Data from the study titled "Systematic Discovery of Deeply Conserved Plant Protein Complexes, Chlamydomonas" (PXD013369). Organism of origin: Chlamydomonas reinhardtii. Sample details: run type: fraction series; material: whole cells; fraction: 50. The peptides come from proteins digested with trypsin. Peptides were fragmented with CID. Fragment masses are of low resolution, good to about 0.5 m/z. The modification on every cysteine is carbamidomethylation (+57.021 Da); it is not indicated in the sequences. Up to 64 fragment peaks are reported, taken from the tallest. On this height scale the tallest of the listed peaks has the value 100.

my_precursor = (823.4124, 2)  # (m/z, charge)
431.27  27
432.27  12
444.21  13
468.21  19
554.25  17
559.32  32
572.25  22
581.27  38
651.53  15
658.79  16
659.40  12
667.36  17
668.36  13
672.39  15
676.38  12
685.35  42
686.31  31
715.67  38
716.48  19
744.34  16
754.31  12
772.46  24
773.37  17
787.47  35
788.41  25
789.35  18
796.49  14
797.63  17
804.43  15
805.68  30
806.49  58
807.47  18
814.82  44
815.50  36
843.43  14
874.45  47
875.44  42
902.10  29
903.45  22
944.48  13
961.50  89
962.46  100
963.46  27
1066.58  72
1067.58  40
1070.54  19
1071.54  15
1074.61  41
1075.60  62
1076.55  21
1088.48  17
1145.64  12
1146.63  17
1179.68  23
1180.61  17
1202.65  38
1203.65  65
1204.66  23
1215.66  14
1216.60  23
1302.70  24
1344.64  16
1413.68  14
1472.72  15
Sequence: SEQVGALSSDLQQQR [0.99]
Theoretical neutral mass: 1644.8067 Da; Mass error: +2.1 ppm; Explained intensity: 36%; Bonds covered: 11 of 14; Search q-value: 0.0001; From protein: GRIP domain-containing protein (CHLRE_05g236050v5, A0A2K3DSS4); Organism: Chlamydomonas reinhardtii; Measured neutral mass: 1644.810 Da
Peak labels: {"431.27": "y(3)", "559.32": "y(4)", "672.39": "y(5)", "787.47": "y(6)", "874.45": "y(7)", "961.50": "y(8)", "1074.61": "y(9)", "1145.64": "y(10)", "1202.65": "y(11)", "651.53": "y(12)++", "715.67": "y(13)++", "444.21": "b(4)", "572.25": "b(6)", "685.35": "b(7)", "772.46": "b(8)", "1215.66": "b(12)", "944.48": "y(8)-NH3", "554.25": "b(6)-H2O", "667.36": "b(7)-H2O", "754.31": "b(8)-H2O", "1070.54": "b(11)-NH3", "814.82": "prec-H2O++", "1071.54": "b(11)-NH3 13C"}